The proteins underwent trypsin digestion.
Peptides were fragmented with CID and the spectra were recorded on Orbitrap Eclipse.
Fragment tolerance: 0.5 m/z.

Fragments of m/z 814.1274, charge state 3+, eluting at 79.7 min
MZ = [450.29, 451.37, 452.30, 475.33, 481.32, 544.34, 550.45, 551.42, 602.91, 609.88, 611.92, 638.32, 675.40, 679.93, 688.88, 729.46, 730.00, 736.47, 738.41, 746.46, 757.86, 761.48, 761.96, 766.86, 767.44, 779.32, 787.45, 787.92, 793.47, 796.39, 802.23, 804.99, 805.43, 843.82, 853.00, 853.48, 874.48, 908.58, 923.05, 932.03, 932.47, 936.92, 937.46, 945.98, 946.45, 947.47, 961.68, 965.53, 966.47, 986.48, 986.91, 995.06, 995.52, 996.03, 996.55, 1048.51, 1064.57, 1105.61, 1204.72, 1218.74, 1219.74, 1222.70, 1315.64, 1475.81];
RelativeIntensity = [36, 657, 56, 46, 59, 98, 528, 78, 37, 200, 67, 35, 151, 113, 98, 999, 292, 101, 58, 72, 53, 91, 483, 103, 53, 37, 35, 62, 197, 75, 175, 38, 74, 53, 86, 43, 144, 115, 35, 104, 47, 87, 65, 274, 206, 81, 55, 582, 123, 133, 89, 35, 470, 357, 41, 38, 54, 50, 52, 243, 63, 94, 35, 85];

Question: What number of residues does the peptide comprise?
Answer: The peptide has 19 residues.

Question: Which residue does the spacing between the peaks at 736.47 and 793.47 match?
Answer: A gap of 57.00 fits glycine (G), residue mass 57.02.

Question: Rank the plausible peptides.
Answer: [TMTpro]-AVTVAQSSGIGTVGDGWVK[TMTpro] [near certain]

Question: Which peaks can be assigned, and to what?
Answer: 729.46 -> b_13-H2O++, 451.37 -> y_1+, 965.53 -> y_6+, 550.45 -> y_2+, 995.52 -> b_18++, 945.98 -> b_17++, 1218.74 -> b_10+, 609.88 -> b_10++, 793.47 -> y_4+, 675.40 -> b_4+, 874.48 -> b_6+, 986.48 -> b_18-H2O++, 966.47 -> y_6+ isotope, 908.58 -> y_5+, 679.93 -> b_12-H2O++, 766.86 -> b_14++, 736.47 -> y_3+, 688.88 -> b_12++, 544.34 -> b_9-H2O++, 1222.70 -> y_9+, 936.92 -> b_17-H2O++, 853.00 -> b_16++, 1475.81 -> b_13+, 551.42 -> y_2+ isotope, 746.46 -> b_5+, 611.92 -> y_9++, 1219.74 -> b_10+ isotope, 738.41 -> b_13++, 452.30 -> y_1+ isotope, 961.68 -> b_7+, 1064.57 -> y_7+, 1204.72 -> y_9-H2O+, 1105.61 -> b_9+, 475.33 -> b_2+, 1048.51 -> b_8+, 602.91 -> y_9-H2O++, 638.32 -> b_11++

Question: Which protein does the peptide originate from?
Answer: Non-specific DNA-binding protein Dps / Iron-binding ferritin-like antioxidant protein / Ferroxidase (KY5_5884, A0A291QH19), residues 82 to 100.

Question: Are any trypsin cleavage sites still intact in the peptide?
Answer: Count: 0.